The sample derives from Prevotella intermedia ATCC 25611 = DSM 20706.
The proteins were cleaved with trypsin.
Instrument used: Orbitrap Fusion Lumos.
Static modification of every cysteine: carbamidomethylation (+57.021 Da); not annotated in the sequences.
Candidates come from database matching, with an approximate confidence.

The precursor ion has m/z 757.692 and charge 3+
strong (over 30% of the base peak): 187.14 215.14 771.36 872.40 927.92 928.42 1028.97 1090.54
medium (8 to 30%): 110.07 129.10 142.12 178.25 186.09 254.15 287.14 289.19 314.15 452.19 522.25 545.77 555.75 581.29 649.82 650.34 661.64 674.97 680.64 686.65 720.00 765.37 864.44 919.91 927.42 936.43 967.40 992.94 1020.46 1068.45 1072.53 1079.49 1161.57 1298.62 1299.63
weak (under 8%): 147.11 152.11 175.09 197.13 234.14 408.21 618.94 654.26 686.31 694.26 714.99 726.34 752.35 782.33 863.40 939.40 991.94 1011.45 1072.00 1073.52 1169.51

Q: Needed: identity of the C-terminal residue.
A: Lysine, K.

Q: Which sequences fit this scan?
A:
1) LTGQQW[+15.9949]GADHAPEVDKNSSSK [0.90]

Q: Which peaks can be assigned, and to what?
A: y1 (147.11), y2 (234.14), y4 (408.21), y5 (522.25), y6 (650.34), y7 (765.37), y8 (864.44), y10 (1090.54), y10^2 (545.77), y11 (1161.57), y11^2 (581.29), y12 (1298.62), y12^2 (649.82), y15^2 (771.36), y16^2 (872.40), y17^2 (936.43), y19^2 (1028.97), y19^3 (686.31), y20^2 (1079.49), y20^3 (720.00), b2 (215.14), b10^2 (555.75), y1-H2O (129.10), y10-H2O (1072.53), y10-NH3 (1073.52), y16-H2O^2 (863.40), y17-H2O^2 (927.42), y17-NH3^2 (927.92), y18-NH3^2 (991.94), y19-NH3^2 (1020.46), b2-H2O (197.13), b3-H2O (254.15), a2 (187.14), int(GQ) (186.09), int(TGQ) (287.14), int(GQQ) (314.15), immonium H (110.07), y19^3 M+1 (686.65), y17-NH3^2 M+1 (928.42), y12 M+1 (1299.63)